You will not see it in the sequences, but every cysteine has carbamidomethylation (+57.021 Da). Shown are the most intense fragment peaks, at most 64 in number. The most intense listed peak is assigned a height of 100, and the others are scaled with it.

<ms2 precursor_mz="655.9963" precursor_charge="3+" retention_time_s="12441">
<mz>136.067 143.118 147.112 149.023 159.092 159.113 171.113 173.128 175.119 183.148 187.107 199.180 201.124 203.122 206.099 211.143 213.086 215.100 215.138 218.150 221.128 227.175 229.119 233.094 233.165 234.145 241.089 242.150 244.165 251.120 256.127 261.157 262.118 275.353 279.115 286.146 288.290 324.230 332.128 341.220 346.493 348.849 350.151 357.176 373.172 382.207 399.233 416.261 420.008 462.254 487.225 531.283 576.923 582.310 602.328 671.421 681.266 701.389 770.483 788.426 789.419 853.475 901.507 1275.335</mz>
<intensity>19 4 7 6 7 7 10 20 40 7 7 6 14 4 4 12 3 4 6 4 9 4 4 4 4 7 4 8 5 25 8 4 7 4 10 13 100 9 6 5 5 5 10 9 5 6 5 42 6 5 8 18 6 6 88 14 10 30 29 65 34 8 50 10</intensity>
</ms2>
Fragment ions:
y1 175.119
y3 416.261
y4 531.283
y5 602.328
y6 701.389
y7 788.426
y8 901.507
b2 279.115
b3 350.151
b6 681.266
y2-NH3 286.146
y3-NH3 399.233
a2 251.120
internal AV-CO 143.118
internal SV-CO 159.113
internal AV 171.113
internal LS-CO 173.128
internal SV 187.107
internal LS 201.124
internal VD 215.100
internal DL 229.119
internal LQ 242.150
internal AEM 332.128
internal DLQ 357.176
internal SVAD 373.172
Best candidate: MFAEMAVDAVLSVADLQR (prob. 0.99)
Molecular formula: C85H140N22O27S2; Theoretical neutral mass: 1964.9700 Da; Mass error: -1.5 ppm; Matched intensity: 56%; Species: Schistosoma mansoni; Residues the ladder does not order: M1-F2, E4-A6, V7-V10, L16-Q17

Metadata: organism=Schistosoma mansoni. The proteins underwent trypsin digestion.